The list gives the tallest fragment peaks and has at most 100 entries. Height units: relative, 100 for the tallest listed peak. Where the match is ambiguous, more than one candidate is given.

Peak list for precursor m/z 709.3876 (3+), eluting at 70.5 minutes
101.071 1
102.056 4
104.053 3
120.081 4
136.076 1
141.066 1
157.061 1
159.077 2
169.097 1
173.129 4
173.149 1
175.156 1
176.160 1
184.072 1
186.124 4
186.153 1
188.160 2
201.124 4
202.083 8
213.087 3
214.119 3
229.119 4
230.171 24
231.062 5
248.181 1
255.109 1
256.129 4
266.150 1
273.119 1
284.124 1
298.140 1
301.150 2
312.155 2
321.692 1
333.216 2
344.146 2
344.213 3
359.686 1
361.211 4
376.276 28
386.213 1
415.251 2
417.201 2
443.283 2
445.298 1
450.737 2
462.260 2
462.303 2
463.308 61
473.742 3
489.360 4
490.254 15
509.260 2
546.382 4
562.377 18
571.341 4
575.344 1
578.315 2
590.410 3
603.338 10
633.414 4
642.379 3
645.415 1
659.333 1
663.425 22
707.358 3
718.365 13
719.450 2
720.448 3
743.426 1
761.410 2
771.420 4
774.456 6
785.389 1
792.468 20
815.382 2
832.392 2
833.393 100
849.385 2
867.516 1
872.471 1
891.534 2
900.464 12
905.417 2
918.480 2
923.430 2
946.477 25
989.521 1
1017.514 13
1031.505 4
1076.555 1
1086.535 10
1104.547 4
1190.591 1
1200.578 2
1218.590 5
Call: (+229.16)-NVQAEEMVEFSSGLK(+229.16)
ID confidence: 90%
Lower-ranked matches: none
Modifications: a TMT 6/10/11-plex tag on the N-terminus and a TMT 6/10/11-plex tag on K15; Theoretical neutral mass: 2125.1131 Da; Precursor error: +13.1 ppm; Intensity explained: 20%; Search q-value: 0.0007; Source protein: ATP synthase F(1) complex subunit alpha, mitochondrial (Atp5f1a, Q03265); Location: 89-103; Protein's organism: Mus musculus; Stretches of unproven order: V8-E9
Annotation:
mz,ion
376.276,y1
230.171,intact tag
900.464,b6
771.420,b5
102.056,imm(E)
571.341,b3
120.081,imm(F)
1031.505,b7
546.382,y3
489.360,y2
633.414,y4
720.448,y5
642.379,b4
104.053,imm(M)
344.213,b1
443.283,b2
101.071,imm(Q)
867.516,y6
743.426,a5
872.471,a6

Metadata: Sample from Mus musculus. Digestion protease: trypsin. Tandem mass spectra were obtained on Q Exactive HF.